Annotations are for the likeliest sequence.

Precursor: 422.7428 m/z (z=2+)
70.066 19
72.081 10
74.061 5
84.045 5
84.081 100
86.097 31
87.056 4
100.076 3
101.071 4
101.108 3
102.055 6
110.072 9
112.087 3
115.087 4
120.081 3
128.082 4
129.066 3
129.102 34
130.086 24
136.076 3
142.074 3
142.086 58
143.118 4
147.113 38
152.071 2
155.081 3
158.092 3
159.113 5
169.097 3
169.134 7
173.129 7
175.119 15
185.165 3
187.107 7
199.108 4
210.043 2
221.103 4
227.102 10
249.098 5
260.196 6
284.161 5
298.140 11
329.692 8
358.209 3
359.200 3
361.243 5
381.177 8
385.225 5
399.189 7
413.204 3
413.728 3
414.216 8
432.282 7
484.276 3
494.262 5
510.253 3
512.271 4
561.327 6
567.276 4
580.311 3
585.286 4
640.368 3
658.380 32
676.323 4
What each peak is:
147.113,y1
260.196,y2
361.243,y3
432.282,y4
561.327,y5
658.380,y6
329.692,y6(2+)
284.161,b2
413.204,b3
585.286,b5
129.102,y1-H2O
130.086,y1-NH3
640.368,y6-H2O
567.276,b5-H2O
159.113,a1
298.140,int. PEA
399.189,int. PEAT
512.271,int. PEATL
70.066,imm P
74.061,imm T
84.045,imm E-H2O
84.081,imm K-NH3
86.097,imm L/I
101.108,imm K
102.055,imm E
Best match: K(+58.01)PEATLK
Match confidence: 0.75
Other contenders: another sequence or form (prob. 0.25)
Neutral mass: 843.471 Da

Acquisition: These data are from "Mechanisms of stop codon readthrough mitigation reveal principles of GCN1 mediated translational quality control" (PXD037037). Species in the dataset: Caenorhabditis elegans and Homo sapiens. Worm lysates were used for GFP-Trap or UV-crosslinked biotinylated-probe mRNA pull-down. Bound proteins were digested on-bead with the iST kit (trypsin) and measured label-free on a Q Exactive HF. Proteins were subjected to digestion with trypsin. Recorded with HCD fragmentation (instrument: Q Exactive HF).